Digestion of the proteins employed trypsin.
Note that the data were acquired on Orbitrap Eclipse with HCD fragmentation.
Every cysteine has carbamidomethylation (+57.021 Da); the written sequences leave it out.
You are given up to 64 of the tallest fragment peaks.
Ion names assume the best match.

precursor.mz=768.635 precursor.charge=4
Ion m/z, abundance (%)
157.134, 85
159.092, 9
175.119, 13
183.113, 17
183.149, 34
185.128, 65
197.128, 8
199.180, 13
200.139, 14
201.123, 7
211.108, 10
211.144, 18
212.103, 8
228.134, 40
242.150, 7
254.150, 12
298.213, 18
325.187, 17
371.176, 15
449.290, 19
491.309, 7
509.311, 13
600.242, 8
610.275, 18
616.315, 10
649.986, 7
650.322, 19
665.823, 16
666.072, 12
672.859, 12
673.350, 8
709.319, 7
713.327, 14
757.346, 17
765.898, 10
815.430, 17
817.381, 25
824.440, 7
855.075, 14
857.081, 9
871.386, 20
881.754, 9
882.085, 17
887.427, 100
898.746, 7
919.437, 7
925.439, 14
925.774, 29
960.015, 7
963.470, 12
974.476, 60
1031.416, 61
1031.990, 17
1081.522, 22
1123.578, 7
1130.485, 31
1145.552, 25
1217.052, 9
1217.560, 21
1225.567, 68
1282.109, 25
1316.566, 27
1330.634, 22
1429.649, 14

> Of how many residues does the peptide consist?
It contains 24 residues.

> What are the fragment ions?
| m/z | ion |
|---|---|
| 157.134 | a2 |
| 159.092 | immonium W |
| 175.119 | y1 |
| 183.149 | PL-CO internal |
| 185.128 | b2 |
| 200.139 | AK internal |
| 211.144 | PL internal |
| 212.103 | NP internal |
| 228.134 | LN internal |
| 298.213 | b3 |
| 325.187 | LNP internal |
| 371.176 | PLC internal |
| 509.311 | b5 |
| 610.275 | y4 |
| 649.986 | y14+++ |
| 713.327 | PLCQVD internal |
| 757.346 | y5 |
| 817.381 | y18+++ |
| 855.075 | y19+++ |
| 871.386 | y6 |
| 887.427 | y20+++ |
| 925.439 | y21+++ |
| 925.774 | y21+++ isotope |
| 974.476 | y14++ |
| 1031.416 | y7 |
| 1031.990 | y15++ |
| 1081.522 | y16++ |
| 1130.485 | y8 |
| 1145.552 | y17++ |
| 1217.052 | y18-NH3++ |
| 1217.560 | y18-NH3++ isotope |
| 1225.567 | y18++ |
| 1282.109 | y19++ |
| 1316.566 | y9 |
| 1330.634 | y20++ |
| 1429.649 | y10 |

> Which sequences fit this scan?
- AILNPLCQVDYRAKLWVCNFCFQR (99%)

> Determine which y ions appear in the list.
y1, y4, y5, y6, y7, y8, y9, y10, y14, y15, y16, y17, y18, y19, y20 and y21.